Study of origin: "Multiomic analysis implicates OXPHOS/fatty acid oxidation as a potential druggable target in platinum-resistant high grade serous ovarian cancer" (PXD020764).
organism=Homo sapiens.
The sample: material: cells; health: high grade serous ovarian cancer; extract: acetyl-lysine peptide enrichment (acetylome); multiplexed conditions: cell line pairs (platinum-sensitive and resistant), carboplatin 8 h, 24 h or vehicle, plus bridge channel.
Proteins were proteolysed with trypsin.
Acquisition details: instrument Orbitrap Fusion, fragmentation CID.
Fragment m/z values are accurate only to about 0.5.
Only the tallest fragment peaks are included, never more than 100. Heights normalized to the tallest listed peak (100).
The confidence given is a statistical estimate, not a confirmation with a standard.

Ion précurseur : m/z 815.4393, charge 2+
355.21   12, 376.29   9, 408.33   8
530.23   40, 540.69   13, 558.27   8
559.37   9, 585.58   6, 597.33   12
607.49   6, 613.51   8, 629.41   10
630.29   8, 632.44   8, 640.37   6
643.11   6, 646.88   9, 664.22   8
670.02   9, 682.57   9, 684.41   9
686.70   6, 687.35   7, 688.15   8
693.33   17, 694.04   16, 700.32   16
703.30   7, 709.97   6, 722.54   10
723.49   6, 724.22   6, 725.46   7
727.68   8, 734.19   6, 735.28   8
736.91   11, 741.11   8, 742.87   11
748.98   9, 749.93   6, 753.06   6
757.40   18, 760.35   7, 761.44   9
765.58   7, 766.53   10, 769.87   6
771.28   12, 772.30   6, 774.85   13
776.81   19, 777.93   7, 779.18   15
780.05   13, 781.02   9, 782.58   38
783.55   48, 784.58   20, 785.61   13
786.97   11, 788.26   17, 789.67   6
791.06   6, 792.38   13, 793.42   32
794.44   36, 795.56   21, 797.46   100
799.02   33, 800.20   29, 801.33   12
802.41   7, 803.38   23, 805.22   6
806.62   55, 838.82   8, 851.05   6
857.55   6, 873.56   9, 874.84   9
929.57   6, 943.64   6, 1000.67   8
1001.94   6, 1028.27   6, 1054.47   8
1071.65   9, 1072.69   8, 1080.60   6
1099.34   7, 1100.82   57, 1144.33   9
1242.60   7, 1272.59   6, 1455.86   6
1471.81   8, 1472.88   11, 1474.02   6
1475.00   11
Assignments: 530.23 b3, 559.37 a4, 687.35 y5, 757.40 b5, 806.62 prec-H2O 2+, 873.56 y6, 943.64 b6, 1080.60 b7, 1100.82 y8, 1272.59 y10, 1455.86 b10
Best hit: (tmt)-QGDGK(ac)WHLVYR
Confidence: 0.90
Alternative assignments: none
PTMs: a TMT 6/10/11-plex tag on the N-terminus and acetylation on K5 | Formula: C72[13C]4H113N20[15N]O19 | Error: +0.9 ppm | Cleavages seen: 6 of 10 | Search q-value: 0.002 | From protein: Copine-1 (CPNE1, Q99829) | Protein positions: 167-177 | Order taken from the database: G2-D3, G4-K5, L8-Y10